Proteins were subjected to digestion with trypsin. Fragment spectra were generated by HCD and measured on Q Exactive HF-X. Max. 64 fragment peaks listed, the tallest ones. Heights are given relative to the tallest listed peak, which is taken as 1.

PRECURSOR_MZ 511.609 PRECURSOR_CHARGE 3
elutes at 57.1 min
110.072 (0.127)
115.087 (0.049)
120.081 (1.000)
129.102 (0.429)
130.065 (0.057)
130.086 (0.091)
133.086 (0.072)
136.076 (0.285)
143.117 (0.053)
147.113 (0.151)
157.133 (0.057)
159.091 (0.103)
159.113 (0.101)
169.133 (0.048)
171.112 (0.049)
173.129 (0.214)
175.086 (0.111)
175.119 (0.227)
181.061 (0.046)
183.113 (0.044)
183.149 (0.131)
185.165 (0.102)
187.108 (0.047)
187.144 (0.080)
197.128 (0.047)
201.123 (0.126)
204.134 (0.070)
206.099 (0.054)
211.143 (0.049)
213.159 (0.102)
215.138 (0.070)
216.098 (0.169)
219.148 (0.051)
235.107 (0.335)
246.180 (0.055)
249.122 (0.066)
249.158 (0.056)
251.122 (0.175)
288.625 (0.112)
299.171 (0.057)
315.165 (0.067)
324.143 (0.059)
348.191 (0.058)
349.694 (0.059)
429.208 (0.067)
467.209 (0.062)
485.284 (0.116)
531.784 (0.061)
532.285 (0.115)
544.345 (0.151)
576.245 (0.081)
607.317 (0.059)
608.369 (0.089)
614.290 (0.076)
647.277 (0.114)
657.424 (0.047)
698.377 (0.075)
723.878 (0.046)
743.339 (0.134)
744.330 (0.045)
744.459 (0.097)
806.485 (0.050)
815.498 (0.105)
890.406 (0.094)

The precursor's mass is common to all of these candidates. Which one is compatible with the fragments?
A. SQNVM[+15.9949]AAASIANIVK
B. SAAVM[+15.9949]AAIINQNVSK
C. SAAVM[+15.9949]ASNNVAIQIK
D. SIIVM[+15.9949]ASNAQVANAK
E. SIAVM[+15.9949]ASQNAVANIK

A = SQNVM[+15.9949]AAASIANIVK. Matched b and y fragment ions: 10 for A, 1 for B, 1 for C, 2 for D and 3 for E.

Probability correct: 99%
Peak assignments: {"y1-H2O": 129.102, "y1-NH3": 130.086, "y1": 147.113, "b2": 216.098, "y2": 246.180, "b4": 429.208, "y5": 544.345, "b5": 576.245, "b6": 647.277, "y6": 657.424, "y7": 744.459, "y8": 815.498}